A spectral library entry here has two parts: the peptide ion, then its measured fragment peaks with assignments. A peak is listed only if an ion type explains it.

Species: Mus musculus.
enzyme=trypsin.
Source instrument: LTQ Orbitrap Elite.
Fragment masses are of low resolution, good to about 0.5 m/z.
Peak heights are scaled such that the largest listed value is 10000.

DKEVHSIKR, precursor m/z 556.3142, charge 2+
- 175.0 | 466 y1
- 355.2 | 1185 b3-H2O
- 370.2 | 645 y6++
- 373.2 | 586 b3
- 405.2 | 630 b7++
- 416.3 | 714 y3
- 425.8 | 2206 y7-H2O++
- 434.9 | 1750 y7++
- 490.0 | 2729 y8-H2O++
- 498.9 | 10000 y8++
- 503.3 | 2515 y4
- 547.1 | 5220 precursor-H2O++
- 609.3 | 1292 b5
- 640.3 | 4146 y5
- 641.4 | 2308 y5 M+1
- 739.5 | 2827 y6
- 740.5 | 1027 y6 M+1
- 868.6 | 2231 y7
- 869.5 | 1024 y7 M+1
Chance of being right: 99%